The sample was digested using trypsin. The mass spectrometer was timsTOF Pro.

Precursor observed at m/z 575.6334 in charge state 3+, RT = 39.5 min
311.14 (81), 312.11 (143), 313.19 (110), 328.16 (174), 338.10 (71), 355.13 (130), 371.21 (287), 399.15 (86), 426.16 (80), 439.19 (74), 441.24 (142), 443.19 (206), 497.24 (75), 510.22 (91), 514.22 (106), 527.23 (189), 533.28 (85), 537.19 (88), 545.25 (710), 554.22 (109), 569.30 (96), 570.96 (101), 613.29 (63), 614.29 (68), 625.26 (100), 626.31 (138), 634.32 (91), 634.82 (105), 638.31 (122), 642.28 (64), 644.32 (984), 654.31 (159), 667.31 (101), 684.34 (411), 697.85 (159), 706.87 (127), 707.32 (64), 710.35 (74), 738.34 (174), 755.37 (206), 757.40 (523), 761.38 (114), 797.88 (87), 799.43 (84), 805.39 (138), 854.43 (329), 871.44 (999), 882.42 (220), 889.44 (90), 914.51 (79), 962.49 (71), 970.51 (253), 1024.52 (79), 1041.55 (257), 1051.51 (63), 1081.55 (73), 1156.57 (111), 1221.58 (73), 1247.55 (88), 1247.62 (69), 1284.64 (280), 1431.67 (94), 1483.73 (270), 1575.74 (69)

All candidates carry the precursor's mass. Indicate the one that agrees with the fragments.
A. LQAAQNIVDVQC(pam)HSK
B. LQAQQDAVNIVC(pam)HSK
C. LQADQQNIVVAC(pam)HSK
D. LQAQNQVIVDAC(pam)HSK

Choose B, LQAQQDAVNIVC(pam)HSK. Ion types: b and y; matched: 5 for A, 18 for B, 7 for C and 7 for D.

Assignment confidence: 99%
Identified fragments: 871.44 = y(7), 644.32 = y(5), 545.25 = y(4), 757.40 = y(6), 684.34 = b(6), 854.43 = b(8), 371.21 = y(3), 1284.64 = y(11), 1483.73 = y(13), 1041.55 = y(9), 970.51 = y(8), 443.19 = int. AQQD, 755.37 = b(7), 527.23 = y(4)-H2O, 738.34 = b(7)-NH3, 328.16 = int. QAQ, 697.85 = y(12)-H2O++, 312.11 = int. C(pam)H, 441.24 = b(4), 626.31 = y(5)-H2O, 706.87 = y(12)++, 1156.57 = y(10), 313.19 = b(3), 634.82 = y(11)-NH3++ iso1, 667.31 = b(6)-NH3, 569.30 = b(5), 634.32 = y(11)-NH3++, 797.88 = y(14)-NH3++, 399.15 = int. C(pam)HS, 1024.52 = y(9)-NH3, 1081.55 = b(10)